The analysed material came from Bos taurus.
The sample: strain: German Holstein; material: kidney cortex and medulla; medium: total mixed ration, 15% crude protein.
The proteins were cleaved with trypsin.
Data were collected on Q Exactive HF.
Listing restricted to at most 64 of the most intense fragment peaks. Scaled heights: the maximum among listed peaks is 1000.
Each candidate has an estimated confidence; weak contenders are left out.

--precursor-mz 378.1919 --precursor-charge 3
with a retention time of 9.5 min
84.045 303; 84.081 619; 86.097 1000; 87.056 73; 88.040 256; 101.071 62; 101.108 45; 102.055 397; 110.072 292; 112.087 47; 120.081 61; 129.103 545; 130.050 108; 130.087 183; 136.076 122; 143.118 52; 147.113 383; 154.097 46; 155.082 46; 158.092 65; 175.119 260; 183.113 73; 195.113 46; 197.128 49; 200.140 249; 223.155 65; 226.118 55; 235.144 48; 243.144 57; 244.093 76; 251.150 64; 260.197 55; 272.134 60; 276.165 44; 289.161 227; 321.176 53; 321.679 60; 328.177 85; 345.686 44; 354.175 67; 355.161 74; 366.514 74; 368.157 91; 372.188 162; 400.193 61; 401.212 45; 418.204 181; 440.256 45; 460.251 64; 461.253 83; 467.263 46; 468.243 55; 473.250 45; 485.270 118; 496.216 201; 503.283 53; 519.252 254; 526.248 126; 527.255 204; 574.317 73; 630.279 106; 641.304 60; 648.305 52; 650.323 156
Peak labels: 175.119 [y(1)] | 289.161 [y(2)] | 418.204 [y(3)] | 519.252 [y(4)] | 243.144 [b(2)] | 372.188 [b(3)] | 485.270 [b(4)] | 158.092 [y(1)-17] | 272.134 [y(2)-17] | 400.193 [y(3)-18] | 630.279 [y(5)-18] | 226.118 [b(2)-17] | 354.175 [b(3)-18] | 355.161 [b(3)-17] | 467.263 [b(4)-18] | 468.243 [b(4)-17] | 101.108 [a(1)] | 84.045 [imm(E-18)] | 84.081 [imm(K-17)] | 86.097 [imm(L/I)] | 87.056 [imm(N)] | 102.055 [imm(E)] | 112.087 [imm(R-17)]
Possible identities:
1. KNELETENR, 99%
Modified residues: none; Molecular formula: C45H77N15O19; Calculated monoisotopic mass: 1131.5520 Da; Precursor error: +1.6 ppm; Bond coverage: 7 of 8; From protein: Hook microtubule tethering protein 3 (HOOK3, A0A3Q1LF92); Position in protein: 503-511; Species: Bos taurus; Precursor neutral mass: 1131.554 Da